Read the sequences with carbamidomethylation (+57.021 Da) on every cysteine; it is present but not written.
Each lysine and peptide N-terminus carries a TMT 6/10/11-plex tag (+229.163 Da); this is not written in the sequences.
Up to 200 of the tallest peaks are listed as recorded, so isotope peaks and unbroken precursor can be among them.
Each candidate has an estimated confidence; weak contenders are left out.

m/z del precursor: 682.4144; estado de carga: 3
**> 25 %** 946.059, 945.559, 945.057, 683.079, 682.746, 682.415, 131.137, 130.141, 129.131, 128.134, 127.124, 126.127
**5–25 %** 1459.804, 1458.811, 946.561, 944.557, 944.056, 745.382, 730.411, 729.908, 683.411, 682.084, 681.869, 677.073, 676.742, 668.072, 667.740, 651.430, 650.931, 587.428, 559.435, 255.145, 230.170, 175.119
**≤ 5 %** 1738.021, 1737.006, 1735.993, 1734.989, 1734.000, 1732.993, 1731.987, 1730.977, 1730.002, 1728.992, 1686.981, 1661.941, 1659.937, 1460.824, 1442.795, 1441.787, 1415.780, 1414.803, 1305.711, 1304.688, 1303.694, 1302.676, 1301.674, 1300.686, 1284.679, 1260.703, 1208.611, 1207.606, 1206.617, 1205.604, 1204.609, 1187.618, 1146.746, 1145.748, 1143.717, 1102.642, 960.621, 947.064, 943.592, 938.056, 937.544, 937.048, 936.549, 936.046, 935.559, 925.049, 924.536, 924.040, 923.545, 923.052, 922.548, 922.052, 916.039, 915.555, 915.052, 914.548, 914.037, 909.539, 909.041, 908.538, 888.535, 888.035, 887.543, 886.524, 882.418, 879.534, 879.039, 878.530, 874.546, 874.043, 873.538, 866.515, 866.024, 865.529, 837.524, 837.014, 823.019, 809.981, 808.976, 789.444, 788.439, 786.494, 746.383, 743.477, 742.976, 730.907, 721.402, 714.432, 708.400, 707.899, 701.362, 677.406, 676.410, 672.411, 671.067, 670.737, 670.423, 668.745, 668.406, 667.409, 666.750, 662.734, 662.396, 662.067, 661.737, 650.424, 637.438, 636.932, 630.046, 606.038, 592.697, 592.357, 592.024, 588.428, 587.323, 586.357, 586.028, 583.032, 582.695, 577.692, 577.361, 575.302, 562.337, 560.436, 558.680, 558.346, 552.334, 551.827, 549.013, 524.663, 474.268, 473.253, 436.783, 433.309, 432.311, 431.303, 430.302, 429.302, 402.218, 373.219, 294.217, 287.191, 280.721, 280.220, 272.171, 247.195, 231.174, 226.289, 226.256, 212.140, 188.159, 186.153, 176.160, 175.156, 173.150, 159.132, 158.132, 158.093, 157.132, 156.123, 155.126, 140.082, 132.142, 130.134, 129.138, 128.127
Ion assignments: 682.415 -> precursor^3+; 682.746 -> precursor^3+ isotope; 683.079 -> precursor^3+ 2nd isotope; 128.134 -> tag reporter; 127.124 -> tag reporter; 126.127 -> tag reporter; 130.141 -> tag reporter; 131.137 -> tag reporter; 129.131 -> tag reporter; 230.170 -> whole tag; 587.428 -> b1; 729.908 -> y12^2+; 1458.811 -> y12; 745.382 -> y7; 676.742 -> precursor-NH3^3+; 730.411 -> y12^2+ isotope; 650.931 -> b6^2+; 1459.804 -> y12 isotope; 255.145 -> y2-NH3; 651.430 -> b6^2+ isotope; 677.073 -> precursor-NH3^3+ isotope; 175.119 -> y1; 559.435 -> a1; 683.411 -> precursor^3+ 3rd isotope; 676.410 -> precursor-H2O^3+; 588.428 -> b1 isotope; 746.383 -> y7 isotope; 294.217 -> b1^2+; 887.543 -> b11^2+; 130.134 -> tag reporter; 272.171 -> y2; 730.907 -> y12^2+ 2nd isotope; 714.432 -> int PTSAK; 837.014 -> b10^2+; 128.127 -> tag reporter; 878.530 -> b11-H2O^2+; 231.174 -> whole tag isotope; 551.827 -> y8^2+; 943.592 -> b5; 677.406 -> precursor-NH3^3+ 2nd isotope; 158.093 -> y1-NH3; 786.494 -> b9^2+; 1260.703 -> y10; 560.436 -> a1 isotope; 129.138 -> tag reporter; 373.219 -> y3; 879.039 -> b11-H2O^2+ isotope; 1442.795 -> y12-NH3 isotope; 1441.787 -> y12-NH3; 552.334 -> y8^2+ isotope; 1102.642 -> y8; 132.142 -> tag reporter isotope; 721.402 -> y12-NH3^2+; 743.477 -> b8^2+ isotope; 879.534 -> b11-H2O^2+ 2nd isotope; 474.268 -> y4; 742.976 -> b8^2+; 436.783 -> b4^2+
Peptide: KPTSAKPSSTTPR
Assignment confidence: high, 99%
Modifications: only the fixed ones; Formula: C81[13C]12H160N21[15N]3O26; Calculated monoisotopic mass: 2044.2249 Da; Precursor error: -1.7 ppm; Bond coverage: 10 of 12; From protein: Microtubule-associated protein 4 (MAP4, P27816); Taxon: Homo sapiens; Precursor neutral mass: 2044.221 Da; Residues whose order the peaks leave open: P2-T3, P7-S8

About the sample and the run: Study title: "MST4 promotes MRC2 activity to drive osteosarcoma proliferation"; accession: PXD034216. Source organism: Homo sapiens. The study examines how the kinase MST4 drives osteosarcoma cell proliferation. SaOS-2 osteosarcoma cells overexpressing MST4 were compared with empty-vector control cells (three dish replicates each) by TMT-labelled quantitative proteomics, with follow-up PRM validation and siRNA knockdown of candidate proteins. Enzyme used for proteolysis: trypsin. Peptides were fragmented with HCD and the spectra were recorded on Orbitrap Fusion.